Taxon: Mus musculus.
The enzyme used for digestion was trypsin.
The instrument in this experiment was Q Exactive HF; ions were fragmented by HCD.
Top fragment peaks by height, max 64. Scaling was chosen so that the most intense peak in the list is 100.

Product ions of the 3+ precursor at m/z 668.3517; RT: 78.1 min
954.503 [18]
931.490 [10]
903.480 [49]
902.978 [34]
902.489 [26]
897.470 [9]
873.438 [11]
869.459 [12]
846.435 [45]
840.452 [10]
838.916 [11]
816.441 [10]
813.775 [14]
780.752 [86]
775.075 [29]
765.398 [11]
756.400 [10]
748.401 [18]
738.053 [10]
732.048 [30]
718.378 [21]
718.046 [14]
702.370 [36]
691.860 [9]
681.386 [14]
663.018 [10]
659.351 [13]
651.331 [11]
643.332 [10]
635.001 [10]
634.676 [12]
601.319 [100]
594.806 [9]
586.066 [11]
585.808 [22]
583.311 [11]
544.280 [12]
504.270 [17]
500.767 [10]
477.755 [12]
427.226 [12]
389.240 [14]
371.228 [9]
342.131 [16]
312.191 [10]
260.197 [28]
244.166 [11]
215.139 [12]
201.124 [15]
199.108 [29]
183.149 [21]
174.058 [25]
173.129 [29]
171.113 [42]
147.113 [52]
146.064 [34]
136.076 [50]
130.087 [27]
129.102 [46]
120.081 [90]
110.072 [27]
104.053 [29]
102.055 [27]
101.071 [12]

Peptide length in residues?
The peptide has 18 residues.

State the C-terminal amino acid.
Residue: lysine (K).

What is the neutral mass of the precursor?
The calculation (m/z − 1.00728) × 3 returns 2002.033 Da.

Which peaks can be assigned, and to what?
- 147.113: y(1)
- 260.197: y(2)
- 389.240: y(3)
- 504.270: y(4)
- 601.319: y(5)
- 702.370: y(6)
- 902.489: y(8)
- 846.435: y(15)^2
- 902.978: y(16)^2
- 634.676: y(17)^3
- 199.108: b(2)
- 312.191: b(3)
- 840.452: b(8)
- 954.503: b(9)
- 477.755: b(9)^2
- 594.806: b(11)^2
- 129.102: y(1)-H2O
- 130.087: y(1)-NH3
- 371.228: y(3)-H2O
- 583.311: y(5)-H2O
- 171.113: a(2)
- 173.129: int(SL-CO)
- 201.124: int(SL)
- 215.139: int(LT)
- 342.131: int(PN[Deamidated]E)
- 102.055: E immonium
- 120.081: F immonium
- 903.480: y(16)^2+i

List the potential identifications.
{"TPLGERSVNFSLTPN[Deamidated]EIK": "99%"}